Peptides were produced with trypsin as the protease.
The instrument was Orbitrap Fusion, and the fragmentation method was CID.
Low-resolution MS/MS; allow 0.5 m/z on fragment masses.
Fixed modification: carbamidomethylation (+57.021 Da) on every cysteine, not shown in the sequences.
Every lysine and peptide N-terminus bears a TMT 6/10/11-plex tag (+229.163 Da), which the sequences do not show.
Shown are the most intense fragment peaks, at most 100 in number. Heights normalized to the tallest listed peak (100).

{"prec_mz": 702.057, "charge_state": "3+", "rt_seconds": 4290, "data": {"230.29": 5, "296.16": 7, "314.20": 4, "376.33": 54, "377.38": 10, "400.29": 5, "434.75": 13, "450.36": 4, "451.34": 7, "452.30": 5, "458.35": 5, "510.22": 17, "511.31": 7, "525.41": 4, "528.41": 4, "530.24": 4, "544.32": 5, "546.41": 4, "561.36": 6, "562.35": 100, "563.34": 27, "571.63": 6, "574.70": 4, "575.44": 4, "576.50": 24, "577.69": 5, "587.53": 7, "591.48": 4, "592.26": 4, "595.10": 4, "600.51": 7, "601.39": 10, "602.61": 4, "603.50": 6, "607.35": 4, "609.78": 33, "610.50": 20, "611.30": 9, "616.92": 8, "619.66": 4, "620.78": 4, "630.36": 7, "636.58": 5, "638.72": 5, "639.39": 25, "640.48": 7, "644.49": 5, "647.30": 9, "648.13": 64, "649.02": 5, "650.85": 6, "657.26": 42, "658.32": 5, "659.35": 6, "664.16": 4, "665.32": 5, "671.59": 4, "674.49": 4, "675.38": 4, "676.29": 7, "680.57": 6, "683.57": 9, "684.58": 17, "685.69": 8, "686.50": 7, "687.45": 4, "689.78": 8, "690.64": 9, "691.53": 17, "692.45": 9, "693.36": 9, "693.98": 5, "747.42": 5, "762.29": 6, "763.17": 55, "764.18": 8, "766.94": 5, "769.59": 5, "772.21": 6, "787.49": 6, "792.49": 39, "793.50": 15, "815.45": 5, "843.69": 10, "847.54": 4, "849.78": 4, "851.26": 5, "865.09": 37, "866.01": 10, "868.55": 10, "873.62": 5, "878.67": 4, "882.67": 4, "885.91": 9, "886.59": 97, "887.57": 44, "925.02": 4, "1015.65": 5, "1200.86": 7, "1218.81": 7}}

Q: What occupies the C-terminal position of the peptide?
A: Lysine, symbol K.

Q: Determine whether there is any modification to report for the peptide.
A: No, none to report.

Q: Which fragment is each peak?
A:
376.33,y1
377.38,y1 isotope
458.35,b2
561.36,y7++
562.35,y2
563.34,y2 isotope
609.78,y8++
648.13,b10-H2O++
657.26,b10++
691.53,y3
692.45,y3 isotope
763.17,b12-H2O++
787.49,b5
792.49,y4
793.50,y4 isotope
865.09,b13++
868.55,b6-H2O
873.62,y13++
886.59,b6
887.57,b6 isotope

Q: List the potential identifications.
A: EVEVTVPDTITEWK, firm, 99%

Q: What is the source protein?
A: Alpha-2-macroglobulin (A2M, Q7SIH1, Bos taurus), residues 755 to 768.

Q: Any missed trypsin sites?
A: Missed sites: 0.

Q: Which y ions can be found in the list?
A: y1, y2, y3, y4, y7, y8 and y13.

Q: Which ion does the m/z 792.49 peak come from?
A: m/z 792.49, ion y4, the last 4 residues (TEWK), charge 1+.